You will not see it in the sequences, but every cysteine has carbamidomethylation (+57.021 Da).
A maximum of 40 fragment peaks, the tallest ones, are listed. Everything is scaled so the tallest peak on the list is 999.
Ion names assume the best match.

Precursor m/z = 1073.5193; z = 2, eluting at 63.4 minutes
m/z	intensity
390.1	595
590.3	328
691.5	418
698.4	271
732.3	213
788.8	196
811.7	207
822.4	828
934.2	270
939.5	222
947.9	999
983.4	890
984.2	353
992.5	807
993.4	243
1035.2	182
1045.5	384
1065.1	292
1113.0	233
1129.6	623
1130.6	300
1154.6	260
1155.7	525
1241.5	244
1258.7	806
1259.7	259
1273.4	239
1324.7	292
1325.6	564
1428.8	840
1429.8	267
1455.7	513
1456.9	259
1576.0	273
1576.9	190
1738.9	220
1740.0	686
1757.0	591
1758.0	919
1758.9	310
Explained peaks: 390.1: y3; 590.3: y5; 691.5: y6; 822.4: y7; 992.5: y9; 1129.6: y10; 1258.7: y11; 1428.8: y13; 1576.0: y14; 788.8: y14 2+; 1154.6: b10; 1324.7: b12; 1455.7: b13; 1757.0: b16; 1738.9: b16-H2O; 993.4: y9 isotope; 1130.6: y10 isotope; 1259.7: y11 isotope; 1429.8: y13 isotope; 1456.9: b13 isotope; 1576.9: y14 isotope
Candidate sequences:
- VLNDEFGIEHGIMTTVHAY (high, 99%)
PTMs: none
Calculated monoisotopic mass: 2145.0201 Da
Mass error: +1.8 ppm
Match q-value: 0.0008
Protein match: Glyceraldehyde-3-phosphate dehydrogenase (H641_06730, U1EWK7)
Species: Cutibacterium granulosum
Measured neutral mass: 2145.024 Da
Peptide ends: one end was not made by the enzyme

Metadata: The sample derives from Cutibacterium granulosum DSM 20700. Protease used: trypsin. Instrument: Orbitrap Fusion Lumos (fragmentation by CID). Fragment masses are of low resolution, good to about 0.5 m/z.